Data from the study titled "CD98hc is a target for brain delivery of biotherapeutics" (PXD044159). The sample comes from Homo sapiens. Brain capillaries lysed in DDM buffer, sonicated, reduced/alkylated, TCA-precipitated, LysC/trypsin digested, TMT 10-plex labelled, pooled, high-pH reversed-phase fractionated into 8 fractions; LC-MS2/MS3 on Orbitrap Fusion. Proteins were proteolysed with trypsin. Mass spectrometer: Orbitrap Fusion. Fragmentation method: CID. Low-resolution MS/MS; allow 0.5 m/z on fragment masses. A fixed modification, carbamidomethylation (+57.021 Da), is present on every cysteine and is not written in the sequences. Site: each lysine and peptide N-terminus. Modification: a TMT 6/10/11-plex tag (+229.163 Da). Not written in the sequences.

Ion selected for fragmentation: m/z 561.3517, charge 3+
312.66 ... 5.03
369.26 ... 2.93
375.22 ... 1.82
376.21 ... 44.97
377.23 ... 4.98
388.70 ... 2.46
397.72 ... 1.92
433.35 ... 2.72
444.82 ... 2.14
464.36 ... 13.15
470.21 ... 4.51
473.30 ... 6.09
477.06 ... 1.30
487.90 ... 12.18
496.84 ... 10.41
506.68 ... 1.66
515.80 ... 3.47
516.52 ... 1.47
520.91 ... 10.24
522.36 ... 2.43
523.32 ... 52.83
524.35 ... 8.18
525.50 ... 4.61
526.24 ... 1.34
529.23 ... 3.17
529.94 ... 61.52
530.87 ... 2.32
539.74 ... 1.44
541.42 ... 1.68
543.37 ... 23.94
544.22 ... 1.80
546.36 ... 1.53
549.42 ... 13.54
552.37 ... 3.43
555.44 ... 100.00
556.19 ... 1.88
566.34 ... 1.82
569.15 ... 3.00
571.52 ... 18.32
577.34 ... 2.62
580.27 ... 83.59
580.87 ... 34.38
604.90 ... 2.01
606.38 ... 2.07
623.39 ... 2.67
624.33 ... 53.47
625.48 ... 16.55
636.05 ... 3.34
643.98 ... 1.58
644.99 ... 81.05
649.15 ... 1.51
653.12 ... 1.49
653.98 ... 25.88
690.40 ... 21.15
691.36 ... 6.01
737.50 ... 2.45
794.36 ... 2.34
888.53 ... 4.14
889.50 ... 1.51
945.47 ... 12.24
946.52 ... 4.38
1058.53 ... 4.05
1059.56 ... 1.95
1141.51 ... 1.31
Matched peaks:
376.21 → y1 +K
523.32 → y2 +F
624.33 → y3 +T
312.66 → y3++
737.50 → y4 +I
369.26 → y4++
794.36 → y5 +G
496.84 → y7++ +PT
577.34 → b3 +VTF
690.40 → b4 +L
888.53 → b6 +PT
444.82 → b6++
945.47 → b7 +G
473.30 → b7++
1058.53 → b8 +I
529.94 → b8++
580.27 → b9++ +T
653.98 → b10++ +F
606.38 → y3-H2O
388.70 → y5-H2O++
487.90 → y7-H2O++
464.36 → b7-H2O++
520.91 → b8-H2O++
571.52 → b9-H2O++
644.99 → b10-H2O++
549.42 → a3
555.44 → p-H2O+++
377.23 → y1 iso1
524.35 → y2 iso1
625.48 → y3 iso1
691.36 → b4 iso1
889.50 → b6 iso1
946.52 → b7 iso1
1059.56 → b8 iso1
Rank 1: VTFLPTGITFK
How sure: 0.90
Lower-ranked matches: n/a
Elemental formula: C76[13C]8H134N14[15N]2O19; Monoisotopic mass: 1681.0220 Da; Intensity explained: 85%; Backbone bonds with an ion: 7 of 10; Taxon: Homo sapiens; Precursor neutral mass: 1681.033 Da